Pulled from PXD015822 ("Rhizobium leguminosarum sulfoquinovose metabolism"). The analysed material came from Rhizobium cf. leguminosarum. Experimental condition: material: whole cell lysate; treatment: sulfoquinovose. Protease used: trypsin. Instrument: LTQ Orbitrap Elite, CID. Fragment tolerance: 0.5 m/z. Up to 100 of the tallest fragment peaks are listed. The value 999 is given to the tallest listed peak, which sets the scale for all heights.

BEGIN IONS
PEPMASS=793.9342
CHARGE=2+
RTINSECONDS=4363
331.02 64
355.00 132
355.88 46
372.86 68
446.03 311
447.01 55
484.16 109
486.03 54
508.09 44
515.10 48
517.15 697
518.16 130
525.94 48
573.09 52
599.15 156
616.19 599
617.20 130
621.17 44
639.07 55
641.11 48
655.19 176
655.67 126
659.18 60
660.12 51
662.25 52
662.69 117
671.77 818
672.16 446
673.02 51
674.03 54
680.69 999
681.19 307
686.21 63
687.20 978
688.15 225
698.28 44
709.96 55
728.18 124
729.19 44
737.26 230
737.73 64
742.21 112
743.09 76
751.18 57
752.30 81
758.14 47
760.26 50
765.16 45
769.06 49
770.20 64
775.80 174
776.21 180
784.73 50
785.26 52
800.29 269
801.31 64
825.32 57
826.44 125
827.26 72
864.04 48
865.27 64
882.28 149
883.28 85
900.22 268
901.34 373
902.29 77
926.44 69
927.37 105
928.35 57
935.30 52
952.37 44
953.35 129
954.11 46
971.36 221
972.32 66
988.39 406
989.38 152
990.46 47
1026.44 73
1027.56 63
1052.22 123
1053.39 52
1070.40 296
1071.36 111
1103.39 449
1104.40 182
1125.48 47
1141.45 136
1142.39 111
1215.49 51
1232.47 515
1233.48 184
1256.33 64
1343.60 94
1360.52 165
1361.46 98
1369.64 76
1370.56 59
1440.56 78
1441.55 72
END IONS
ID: LLQEDSTLAVADLAK [0.99]
Formula: C69H119N17O25; Bond coverage: 14 of 14; Observed mass: 1585.854 Da; Residues whose order the peaks leave open: none
Labelled peaks:
680.69 → y13^2+
687.20 → y7
671.77 → y13-18^2+
517.15 → y5
616.19 → y6
1232.47 → y12
1103.39 → y11
988.39 → y10
901.34 → y9
446.03 → y4
1070.40 → b10
800.29 → y8
900.22 → b8
737.26 → y14^2+
688.15 → y7 M+1
971.36 → b9
1233.48 → y12 M+1
1104.40 → y11 M+1
1360.52 → y13
599.15 → b5
989.38 → y10 M+1
882.28 → b8-18
1141.45 → b11
355.00 → b3
617.20 → y6 M+1
518.16 → y5 M+1
953.35 → b9-18
728.18 → y14-18^2+
1142.39 → b11 M+1
1071.36 → b10 M+1
484.16 → b4
1361.46 → y13 M+1
1343.60 → y13-17
1440.56 → b14
902.29 → y9 M+1
1369.64 → b13
1441.55 → b14 M+1
972.32 → b9 M+1
331.02 → y3
801.31 → y8 M+1
770.20 → b7-17
686.21 → b6
1370.56 → b13 M+1
447.01 → y4 M+1
1215.49 → y12-17
784.73 → prec-18^2+
355.88 → b3 M+1